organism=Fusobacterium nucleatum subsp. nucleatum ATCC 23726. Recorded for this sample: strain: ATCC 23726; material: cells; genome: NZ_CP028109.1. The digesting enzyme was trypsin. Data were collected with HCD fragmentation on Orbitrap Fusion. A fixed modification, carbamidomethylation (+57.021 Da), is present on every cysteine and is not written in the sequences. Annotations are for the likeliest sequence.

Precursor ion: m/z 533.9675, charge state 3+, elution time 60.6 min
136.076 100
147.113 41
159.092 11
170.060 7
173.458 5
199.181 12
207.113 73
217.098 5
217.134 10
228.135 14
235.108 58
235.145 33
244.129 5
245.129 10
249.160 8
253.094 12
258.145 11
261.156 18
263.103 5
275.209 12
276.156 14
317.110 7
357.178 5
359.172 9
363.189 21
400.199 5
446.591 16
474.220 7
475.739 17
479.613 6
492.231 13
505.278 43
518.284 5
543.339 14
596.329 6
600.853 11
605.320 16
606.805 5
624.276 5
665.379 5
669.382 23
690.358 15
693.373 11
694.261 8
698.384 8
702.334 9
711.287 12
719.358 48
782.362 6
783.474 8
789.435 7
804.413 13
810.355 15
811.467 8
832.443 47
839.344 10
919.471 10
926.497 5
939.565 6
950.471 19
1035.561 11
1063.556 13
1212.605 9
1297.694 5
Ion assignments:
- y1 +K, 147.113
- y2 +K, 275.209
- y9 2+, 543.339
- y10 2+ +D, 600.853
- y11 2+ +H, 669.382
- y11 3+, 446.591
- y12 3+ +V, 479.613
- b3 +YVH, 400.199
- b10, 1212.605
- b10 2+, 606.805
- b2-H2O, 245.129
- a2, 235.145
- imm. Y, 136.076
Potential peptides:
#1 YVHDLREELGIKK [near certain, 99%]
Calculated mass: 1598.8780 Da; Matched intensity: 28%; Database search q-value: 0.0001; Protein: Putative alkyl hydroperoxide reductase F subunit (trxB, D5RDF1); Species: Fusobacterium nucleatum; Measured neutral mass: 1598.881 Da; Residues whose order the peaks leave open: L5-G10
Probable second peptide in the scan: AYINLESEK/2 at m/z 533.78, with b2 235.108, y2 276.156, y3 363.189, y4 492.231, y5 605.320, y6 719.358, y7 832.443